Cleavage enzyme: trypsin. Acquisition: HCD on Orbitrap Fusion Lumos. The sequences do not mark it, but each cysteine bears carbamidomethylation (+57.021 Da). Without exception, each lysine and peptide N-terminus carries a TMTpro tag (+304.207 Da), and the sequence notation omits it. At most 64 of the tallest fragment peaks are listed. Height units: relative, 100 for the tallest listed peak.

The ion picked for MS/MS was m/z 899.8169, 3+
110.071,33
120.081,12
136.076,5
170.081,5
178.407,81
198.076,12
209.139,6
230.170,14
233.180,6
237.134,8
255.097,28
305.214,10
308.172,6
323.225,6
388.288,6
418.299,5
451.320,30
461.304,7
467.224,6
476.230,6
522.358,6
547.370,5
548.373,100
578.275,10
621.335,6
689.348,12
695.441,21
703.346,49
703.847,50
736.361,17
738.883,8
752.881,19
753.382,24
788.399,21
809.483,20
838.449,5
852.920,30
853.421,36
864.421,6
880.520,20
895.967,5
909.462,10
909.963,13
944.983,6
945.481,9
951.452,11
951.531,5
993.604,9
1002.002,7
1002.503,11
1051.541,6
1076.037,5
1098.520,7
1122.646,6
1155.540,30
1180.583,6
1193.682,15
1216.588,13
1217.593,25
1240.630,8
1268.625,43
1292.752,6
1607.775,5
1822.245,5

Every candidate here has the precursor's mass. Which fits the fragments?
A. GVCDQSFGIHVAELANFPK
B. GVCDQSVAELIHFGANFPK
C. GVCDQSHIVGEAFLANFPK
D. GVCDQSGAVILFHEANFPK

Option A.

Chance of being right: 0.99
Identified fragments: 110.071 = H immonium, 120.081 = F immonium, 209.139 = internal HV-28, 237.134 = internal HV, 305.214 = tag ion, 308.172 = internal GIH, 451.320 = y1, 461.304 = b2, 548.373 = y2, 621.335 = b3, 695.441 = y3, 703.346 = b10^2, 703.847 = b10^2 isotope, 736.361 = b4, 752.881 = b11^2, 753.382 = b11^2 isotope, 788.399 = b12^2, 809.483 = y4, 852.920 = b13^2, 853.421 = b13^2 isotope, 864.421 = b5, 880.520 = y5, 909.462 = b14^2, 909.963 = b14^2 isotope, 944.983 = b15^2, 945.481 = b15^2 isotope, 951.452 = b6, 993.604 = y6, 1002.002 = b16^2, 1002.503 = b16^2 isotope, 1098.520 = b7, 1122.646 = y7, 1155.540 = b8, 1193.682 = y8, 1240.630 = a9, 1268.625 = b9, 1292.752 = y9